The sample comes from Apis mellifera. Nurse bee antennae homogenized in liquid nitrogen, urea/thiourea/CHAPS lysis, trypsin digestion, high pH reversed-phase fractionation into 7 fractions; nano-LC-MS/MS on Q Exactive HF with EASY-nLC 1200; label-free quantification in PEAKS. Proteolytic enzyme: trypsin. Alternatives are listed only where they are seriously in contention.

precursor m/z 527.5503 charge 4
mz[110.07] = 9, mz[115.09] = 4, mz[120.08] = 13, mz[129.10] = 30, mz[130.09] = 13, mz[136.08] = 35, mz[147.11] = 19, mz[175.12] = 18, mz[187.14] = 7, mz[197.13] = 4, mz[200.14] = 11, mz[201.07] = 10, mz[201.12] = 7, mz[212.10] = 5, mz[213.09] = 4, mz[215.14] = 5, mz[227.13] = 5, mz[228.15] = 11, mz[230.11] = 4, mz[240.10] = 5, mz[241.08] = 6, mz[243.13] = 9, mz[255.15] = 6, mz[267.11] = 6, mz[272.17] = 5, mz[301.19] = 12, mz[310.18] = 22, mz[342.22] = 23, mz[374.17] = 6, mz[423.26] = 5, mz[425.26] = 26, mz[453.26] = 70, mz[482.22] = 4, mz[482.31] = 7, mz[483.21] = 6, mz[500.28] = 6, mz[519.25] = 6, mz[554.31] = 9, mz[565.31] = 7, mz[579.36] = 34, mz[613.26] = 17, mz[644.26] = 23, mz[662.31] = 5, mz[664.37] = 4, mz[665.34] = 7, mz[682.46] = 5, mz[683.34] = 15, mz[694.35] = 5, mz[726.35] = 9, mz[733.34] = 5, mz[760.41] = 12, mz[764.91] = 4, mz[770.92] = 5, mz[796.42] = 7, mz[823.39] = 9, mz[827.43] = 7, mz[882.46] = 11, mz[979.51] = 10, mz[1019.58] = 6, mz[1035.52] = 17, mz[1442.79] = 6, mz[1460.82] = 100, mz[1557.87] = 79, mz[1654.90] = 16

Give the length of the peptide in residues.
Peptide length = 19 residues.

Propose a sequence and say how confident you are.
RAPQPPPTSRPTLEPPLPR (prob. 99%)

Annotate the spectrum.
175.12,y1
272.17,y2
482.31,y4
579.36,y5
1019.58,y9
1460.82,y13
1557.87,y14
228.15,b2
453.26,b4
227.13,b4(2+)
764.91,b14(2+)
255.15,y2-NH3
770.92,y14-NH3(2+)
425.26,a4
187.14,int TL-CO
197.13,int TL-H2O
215.14,int TL
243.13,int LE

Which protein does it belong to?
Nuclear protein MDM1 (LOC552243, A0A7M7H4P1), residues 69 to 87.

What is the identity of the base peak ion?
m/z 1460.82: y13, the last 13 residues (PTSRPTLEPPLPR), charge 1+.

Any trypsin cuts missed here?
1, on the C-terminal side of R1.